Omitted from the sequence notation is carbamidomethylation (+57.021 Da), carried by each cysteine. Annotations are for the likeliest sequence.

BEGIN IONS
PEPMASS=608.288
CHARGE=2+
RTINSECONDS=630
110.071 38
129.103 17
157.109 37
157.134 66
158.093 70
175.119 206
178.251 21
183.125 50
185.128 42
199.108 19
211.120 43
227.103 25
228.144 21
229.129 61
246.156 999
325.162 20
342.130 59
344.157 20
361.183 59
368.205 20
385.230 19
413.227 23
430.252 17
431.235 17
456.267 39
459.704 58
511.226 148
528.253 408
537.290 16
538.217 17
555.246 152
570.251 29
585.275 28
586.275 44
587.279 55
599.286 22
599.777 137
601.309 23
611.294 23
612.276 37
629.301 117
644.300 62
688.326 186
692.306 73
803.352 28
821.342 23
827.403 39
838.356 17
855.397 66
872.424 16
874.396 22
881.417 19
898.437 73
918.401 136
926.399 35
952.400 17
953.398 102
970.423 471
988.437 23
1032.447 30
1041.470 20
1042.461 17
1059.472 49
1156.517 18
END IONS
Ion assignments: y1-H2O = 157.109; y1-NH3 = 158.093; y1 = 175.119; int. TP = 199.108; b2-NH3 = 211.120; int. PE = 227.103; b2 = 228.144; y2-NH3 = 229.129; y2 = 246.156; b3-NH3 = 325.162; int. PED = 342.130; y3-NH3 = 344.157; y3 = 361.183; a4 = 385.230; b4 = 413.227; b5-NH3 = 511.226; b5 = 528.253; y5-NH3 = 570.251; y5 = 587.279; precursor-H2O 2+ = 599.286; precursor-NH3 2+ = 599.777; a6 = 601.309; b6-H2O = 611.294; b6-NH3 = 612.276; b6 = 629.301; y6 = 688.326; y7 = 803.352; a8 = 827.403; b8 = 855.397; y8 = 874.396; b9-NH3 = 953.398; b9 = 970.423; y9 = 988.437; b10 = 1041.470; y10 = 1059.472
Proposed peptides: {"RANADTPEDAR": "99%"}
Share of listed intensity explained: 76%
Bond coverage: 9 of 10
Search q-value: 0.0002
Observed mass: 1214.561 Da
Peptide ends: one end was not made by the enzyme
Order not fixed by the main ion series: P7-E8

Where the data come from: This sample is of Moorella thermoacetica ATCC 39073 origin. Conditions of this sample: strain: ATCC 39073. Digestion of the proteins employed trypsin. Instrument and fragmentation method: Orbitrap Fusion Lumos, HCD.